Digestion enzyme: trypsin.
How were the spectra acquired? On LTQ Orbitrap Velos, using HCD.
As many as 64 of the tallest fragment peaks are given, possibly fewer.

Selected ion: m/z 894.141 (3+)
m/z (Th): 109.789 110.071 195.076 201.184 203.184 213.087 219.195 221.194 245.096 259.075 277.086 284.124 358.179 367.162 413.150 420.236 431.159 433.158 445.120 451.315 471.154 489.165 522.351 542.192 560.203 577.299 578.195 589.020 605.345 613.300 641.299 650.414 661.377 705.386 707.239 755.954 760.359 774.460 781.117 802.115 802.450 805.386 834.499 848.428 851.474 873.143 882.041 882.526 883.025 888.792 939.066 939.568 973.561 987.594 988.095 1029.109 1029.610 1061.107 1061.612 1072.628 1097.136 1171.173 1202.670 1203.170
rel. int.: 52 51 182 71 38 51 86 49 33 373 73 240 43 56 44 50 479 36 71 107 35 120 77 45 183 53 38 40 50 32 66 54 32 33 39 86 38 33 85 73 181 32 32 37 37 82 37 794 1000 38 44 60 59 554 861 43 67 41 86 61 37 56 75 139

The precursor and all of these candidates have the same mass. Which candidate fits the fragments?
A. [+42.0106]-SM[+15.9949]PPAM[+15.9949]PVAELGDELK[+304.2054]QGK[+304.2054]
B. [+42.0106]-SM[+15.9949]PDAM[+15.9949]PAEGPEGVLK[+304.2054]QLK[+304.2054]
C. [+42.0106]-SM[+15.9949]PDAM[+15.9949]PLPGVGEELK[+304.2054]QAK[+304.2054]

C ([+42.0106]-SM[+15.9949]PDAM[+15.9949]PLPGVGEELK[+304.2054]QAK[+304.2054]). Looking at matched b and y ions, we get 3 for A, 9 for B and 13 for C.

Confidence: 0.99
Annotated peaks: b2-CH4SO 213.087, b2-H2O 259.075, b2 277.086, PDA internal 284.124, M[+15.9949]PL internal 358.179, M[+15.9949]PDA internal 431.159, y1 451.315, b4-H2O 471.154, b4 489.165, y2 522.351, b5-H2O 542.192, b5 560.203, PDAM[+15.9949]PL internal 641.299, y3 650.414, b6 707.239, y8++ 755.954, y17+++ 802.115, y17+++ isotope 802.450, y11++ 882.526, y11++ isotope 883.025, y12++ 939.066, y12++ isotope 939.568, y13++ 987.594, y13++ isotope 988.095, y14-CH4SO++ 1029.109, y14-CH4SO++ isotope 1029.610, y14++ 1061.107, y14++ isotope 1061.612, y17++ 1202.670, y17++ isotope 1203.170